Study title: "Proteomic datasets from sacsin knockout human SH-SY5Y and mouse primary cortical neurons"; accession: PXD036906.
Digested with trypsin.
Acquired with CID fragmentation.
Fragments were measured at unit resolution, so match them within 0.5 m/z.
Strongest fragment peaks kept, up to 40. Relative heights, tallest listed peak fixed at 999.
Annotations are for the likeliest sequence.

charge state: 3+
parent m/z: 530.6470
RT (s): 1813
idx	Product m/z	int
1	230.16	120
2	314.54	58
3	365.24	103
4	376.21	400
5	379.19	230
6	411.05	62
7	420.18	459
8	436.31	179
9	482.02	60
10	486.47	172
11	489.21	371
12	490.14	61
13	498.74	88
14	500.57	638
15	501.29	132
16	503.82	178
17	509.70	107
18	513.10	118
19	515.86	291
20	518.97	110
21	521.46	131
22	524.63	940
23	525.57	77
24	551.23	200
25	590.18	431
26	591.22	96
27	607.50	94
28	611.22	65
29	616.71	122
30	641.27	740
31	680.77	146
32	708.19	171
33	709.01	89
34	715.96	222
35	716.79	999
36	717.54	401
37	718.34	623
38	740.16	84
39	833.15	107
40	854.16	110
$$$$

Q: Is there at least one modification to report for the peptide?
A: Yes, it bears a TMT 6/10/11-plex tag on the N-terminus and a TMT 6/10/11-plex tag on K9.

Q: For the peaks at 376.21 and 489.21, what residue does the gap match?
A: Gap 113.00: leucine or isoleucine (L/I), residue mass 113.08.

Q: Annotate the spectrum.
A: {"314.54": "b3++", "376.21": "y1", "379.19": "b4++", "436.31": "b5++", "489.21": "y2", "490.14": "y2 isotope", "500.57": "b6++", "524.63": "precursor-H2O+++", "551.23": "b7++", "590.18": "y3", "591.22": "y3 isotope", "611.22": "b3-NH3"}

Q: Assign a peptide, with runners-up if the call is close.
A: [TMT6plex]-LREENETLK[TMT6plex] - very high, 99%

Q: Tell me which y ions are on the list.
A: y1, y2 and y3.